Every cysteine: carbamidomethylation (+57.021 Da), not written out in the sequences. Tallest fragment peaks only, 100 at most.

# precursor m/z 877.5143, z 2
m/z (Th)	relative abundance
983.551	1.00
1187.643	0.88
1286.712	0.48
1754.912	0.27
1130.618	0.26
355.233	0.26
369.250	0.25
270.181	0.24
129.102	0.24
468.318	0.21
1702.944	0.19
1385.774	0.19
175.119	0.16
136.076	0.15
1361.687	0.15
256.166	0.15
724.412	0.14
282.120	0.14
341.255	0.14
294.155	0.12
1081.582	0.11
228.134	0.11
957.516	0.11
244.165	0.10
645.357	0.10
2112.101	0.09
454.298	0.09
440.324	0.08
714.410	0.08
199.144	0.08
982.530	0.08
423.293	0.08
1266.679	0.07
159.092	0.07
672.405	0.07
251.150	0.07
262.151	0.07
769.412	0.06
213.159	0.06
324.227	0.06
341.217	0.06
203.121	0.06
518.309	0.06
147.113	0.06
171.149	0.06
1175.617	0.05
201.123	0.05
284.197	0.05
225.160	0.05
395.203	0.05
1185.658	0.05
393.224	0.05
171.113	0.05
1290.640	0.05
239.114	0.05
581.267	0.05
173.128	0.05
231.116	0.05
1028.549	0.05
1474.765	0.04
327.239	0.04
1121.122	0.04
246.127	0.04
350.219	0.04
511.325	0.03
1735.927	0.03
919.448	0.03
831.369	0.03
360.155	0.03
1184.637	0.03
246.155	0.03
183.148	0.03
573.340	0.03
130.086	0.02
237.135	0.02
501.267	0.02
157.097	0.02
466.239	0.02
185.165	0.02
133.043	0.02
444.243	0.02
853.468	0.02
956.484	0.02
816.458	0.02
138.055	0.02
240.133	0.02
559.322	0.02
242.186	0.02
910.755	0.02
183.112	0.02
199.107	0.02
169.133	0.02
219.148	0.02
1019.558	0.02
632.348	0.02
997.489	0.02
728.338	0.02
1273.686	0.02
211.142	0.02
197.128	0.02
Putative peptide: IGVVVVGFPATPIIESR - 0.99
Mods: none
Chemical formula: C82H136N20O22
Mass error: +0.1 ppm
Cleavages seen: 10 of 16
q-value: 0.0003
From protein: serine C-palmitoyltransferase (NEMVEDRAFT_v1g241814, A7RZR1)
Protein positions: 473-489
Species: Nematostella vectensis
Precursor neutral mass: 1753.014 Da
Order not shown by the fragments: I1-G2, P9-T11, P12-E15
Interpreted peaks:
175.119 y1
262.151 y2
714.410 y6
983.551 y9
1130.618 y10
1187.643 y11
1286.712 y12
1385.774 y13
171.113 b2
270.181 b3
369.250 b4
468.318 b5
242.186 a3
341.255 a4
440.324 a5
129.102 int. GV-CO
157.097 int. GV
171.149 int. VV-CO
183.148 int. PI-CO
199.107 int. TP
199.144 int. VV
211.142 int. PI
256.166 int. GVV
324.227 int. PII
355.233 int. GVVV

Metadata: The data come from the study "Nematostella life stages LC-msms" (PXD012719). organism=Nematostella vectensis. The enzyme used for digestion was trypsin. Recorded on Q Exactive. The software merged each recognised isotope cluster into one peak at charge 1.